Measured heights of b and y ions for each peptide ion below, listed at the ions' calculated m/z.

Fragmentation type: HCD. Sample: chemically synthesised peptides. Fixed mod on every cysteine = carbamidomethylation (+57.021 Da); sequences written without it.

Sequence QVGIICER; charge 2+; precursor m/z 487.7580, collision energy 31
175.119 11 y1
228.134 5 b2
285.156 1 b3
289.142 5 y4^2+
304.162 5 y2
464.192 28 y3
577.276 71 y4
690.360 7 y5
747.382 100 y6
846.450 7 y7

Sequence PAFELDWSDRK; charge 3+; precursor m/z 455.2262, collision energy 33
147.113 26 y1
152.111 7 y2^2+
169.097 53 b2
303.214 32 y2
316.166 25 b3
346.180 25 y5^2+
418.241 23 y3
445.208 52 b4
460.235 17 y7^2+
505.273 100 y4
524.757 8 y8^2+
558.292 13 b5
598.291 19 y9^2+
633.809 11 y10^2+
673.319 30 b6
691.352 63 y5
806.379 46 y6
919.463 29 y7
1048.506 11 y8

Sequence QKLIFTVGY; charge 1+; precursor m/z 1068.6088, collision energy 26
239.103 1 y2
257.161 6 b2
338.171 5 y3
370.245 21 b3
439.219 3 y4
483.329 28 b4
586.287 12 y5
630.397 28 b5
699.371 9 y6
731.445 24 b6
830.513 100 b7
887.535 31 b8
940.550 3 y8

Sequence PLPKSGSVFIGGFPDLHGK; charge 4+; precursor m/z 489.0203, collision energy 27
147.113 3 y1
204.134 7 y2
211.144 24 b2
262.166 1 b5^2+
333.682 91 y6^2+
341.193 9 y3
347.522 3 y10^3+
383.727 2 b8^2+
396.545 1 y11^3+
407.216 9 y7^2+
435.727 4 y8^2+
454.277 13 y4
457.261 17 b9^2+
464.238 24 y9^2+
513.803 5 b10^2+
520.780 9 y10^2+
542.313 7 b11^2+
569.304 17 y5
570.824 7 b12^2+
581.646 11 y17^3+
594.314 4 y11^2+
619.340 1 y18^3+
644.358 2 b13^2+
666.357 100 y6
759.391 3 y15^2+
766.446 12 b8
813.425 4 y7
823.438 1 y16^2+
870.447 8 y8
913.514 20 b9
927.468 30 y9
1040.552 3 y10
1140.641 6 b12

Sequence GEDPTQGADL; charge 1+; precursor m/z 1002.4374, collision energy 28
187.071 4 b2
247.129 3 y2
302.098 11 b3
375.187 2 y4
399.151 8 b4
500.199 12 b5
503.246 38 y5
604.294 8 y6
628.257 58 b6
685.279 44 b7
701.346 100 y7
756.316 65 b8
816.373 17 y8
871.343 22 b9

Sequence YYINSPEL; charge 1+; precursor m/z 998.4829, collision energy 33
132.102 1 y1
261.145 7 y2
327.134 79 b2
358.197 100 y3
440.218 8 b3
445.229 22 y4
554.261 4 b4
559.272 2 y5
641.293 7 b5
672.356 1 y6

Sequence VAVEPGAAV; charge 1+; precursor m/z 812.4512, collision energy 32
118.086 1 y1
171.113 9 b2
189.123 2 y2
260.160 2 y3
270.181 9 b3
317.182 2 y4
399.224 5 b4
414.235 100 y5
496.277 1 b5
543.277 3 y6
553.298 1 b6
624.335 4 b7
642.346 1 y7
695.372 4 b8

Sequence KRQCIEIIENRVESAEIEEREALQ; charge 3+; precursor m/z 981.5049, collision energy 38
147.076 94 y1
260.160 31 y2
285.203 26 b2
408.213 25 b6^2+
413.262 10 b3
464.755 39 b7^2+
521.297 10 b8^2+
616.341 47 y5
686.377 11 b5
720.891 45 b11^2+
745.384 65 y6
815.419 64 b6
829.921 11 y14^2+
834.946 36 b13^2+
874.427 14 y7
886.942 88 y15^2+
913.981 17 b15^2+
928.503 43 b7
978.502 100 b16^2+
987.511 34 y8
1008.006 12 y17^2+
1035.044 29 b17^2+
1041.587 19 b8
1064.548 28 y18^2+
1099.565 35 b18^2+
1116.553 19 y9
1129.069 24 y19^2+
1164.087 25 b19^2+
1170.630 38 b9
1185.611 16 y20^2+
1187.590 21 y10
1265.626 12 y21^2+
1274.622 27 y11
1284.673 11 b10
1329.656 16 y22^2+
1403.665 20 y12

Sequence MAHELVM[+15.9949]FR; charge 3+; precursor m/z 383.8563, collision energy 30
175.119 68 y1
235.097 3 b4^2+
291.639 4 b5^2+
322.187 91 y2
340.144 56 b3
469.223 100 y3
474.242 22 y7^2+
509.761 14 y8^2+
568.291 28 y4
582.270 84 b5
681.339 28 b6
810.418 33 y6

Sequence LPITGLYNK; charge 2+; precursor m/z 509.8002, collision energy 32
147.113 26 y1
211.144 50 b2
261.156 16 y2
324.228 4 b3
348.190 1 y6^2+
404.732 1 y7^2+
424.219 11 y3
425.276 2 b4
453.258 100 y8^2+
482.297 6 b5
537.303 23 y4
594.325 22 y5
695.372 89 y6
758.445 1 b7
808.456 40 y7
905.509 23 y8